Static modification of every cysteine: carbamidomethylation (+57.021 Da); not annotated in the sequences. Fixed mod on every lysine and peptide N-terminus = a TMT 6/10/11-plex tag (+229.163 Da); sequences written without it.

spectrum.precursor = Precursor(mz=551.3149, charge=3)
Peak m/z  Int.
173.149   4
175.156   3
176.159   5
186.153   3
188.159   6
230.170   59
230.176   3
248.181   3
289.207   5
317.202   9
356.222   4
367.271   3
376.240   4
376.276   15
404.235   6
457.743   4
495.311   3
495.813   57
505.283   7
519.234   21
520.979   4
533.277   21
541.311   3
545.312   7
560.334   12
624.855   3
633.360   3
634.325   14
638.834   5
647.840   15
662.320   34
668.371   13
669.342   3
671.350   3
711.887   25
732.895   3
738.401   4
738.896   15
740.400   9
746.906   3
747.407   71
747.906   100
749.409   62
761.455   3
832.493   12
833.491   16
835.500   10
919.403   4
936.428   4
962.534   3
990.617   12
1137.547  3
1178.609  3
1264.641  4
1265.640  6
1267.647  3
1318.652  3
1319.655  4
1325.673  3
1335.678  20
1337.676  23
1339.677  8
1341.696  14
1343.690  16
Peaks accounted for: 230.170 (cleaved tag); 289.207 (a1); 317.202 (b1); 367.271 (y2 2+); 376.240 (a2); 376.276 (y1); 404.235 (b2); 495.813 (y4 2+); 505.283 (a3); 533.277 (b3); 545.312 (precursor-H2O 3+); 560.334 (y5 2+); 624.855 (y6 2+); 634.325 (a4); 638.834 (b7 2+); 662.320 (b4); 668.371 (y7 2+); 919.403 (b6); 990.617 (y4)
What it could be:
1. SSEEPCKK, high
Chemical formula: C62[13C]12H125N14[15N]3O22S
Error: +0.6 ppm
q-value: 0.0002
Protein: Modulator of VRAC current 1 (Mlc1, D4ABB2)
Protein positions: 196-203
Protein's organism: Rattus norvegicus
Neutral mass: 1650.923 Da
Residues the ladder does not order: P5-C6

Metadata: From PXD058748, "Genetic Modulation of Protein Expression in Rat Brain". The sample derives from Rattus norvegicus. Digest: trypsin. Acquired on Orbitrap Fusion with HCD.